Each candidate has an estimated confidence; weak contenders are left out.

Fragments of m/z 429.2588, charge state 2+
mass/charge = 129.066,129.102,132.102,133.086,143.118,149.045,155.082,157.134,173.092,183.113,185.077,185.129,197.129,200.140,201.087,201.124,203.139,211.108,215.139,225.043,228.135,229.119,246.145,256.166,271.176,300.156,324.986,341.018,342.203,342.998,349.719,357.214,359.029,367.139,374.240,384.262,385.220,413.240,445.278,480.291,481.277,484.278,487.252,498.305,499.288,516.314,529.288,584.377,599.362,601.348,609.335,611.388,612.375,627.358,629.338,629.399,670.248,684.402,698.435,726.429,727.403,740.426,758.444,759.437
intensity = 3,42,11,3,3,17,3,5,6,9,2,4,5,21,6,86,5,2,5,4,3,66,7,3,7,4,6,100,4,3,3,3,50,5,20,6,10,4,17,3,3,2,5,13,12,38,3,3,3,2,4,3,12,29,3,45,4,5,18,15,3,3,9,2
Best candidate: VEIAAKNL, 0.99
Mods: none
Formula: C38H68N10O12
Precursor error: +1.4 ppm
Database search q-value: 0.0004
Organism: Homo sapiens
Order not fixed by the main ion series: none
Fragment ions: 132.102 [y1], 157.134 [int(IA-CO)], 185.129 [int(IA)], 200.140 [int(AK)], 201.124 [a2], 211.108 [b2-H2O], 228.135 [y2-H2O], 229.119 [b2], 246.145 [y2], 256.166 [int(IAA)], 271.176 [int(AAK)], 342.203 [b3], 357.214 [y3-NH3], 374.240 [y3], 384.262 [int(IAAK)], 385.220 [int(AAKN)], 413.240 [b4], 445.278 [y4], 484.278 [b5], 499.288 [y5-NH3], 516.314 [y5], 584.377 [a6], 612.375 [b6], 629.399 [y6], 740.426 [y7-H2O], 758.444 [y7]

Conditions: Species of origin: Homo sapiens. Experimental condition: material: primary tumor tissue (large intestine); clinical group: colorectal adenocarcinoma; extract: HLA class I peptides (W6/32 immunoprecipitation). Digestion enzyme: none used. MS/MS acquired on Orbitrap Ascend.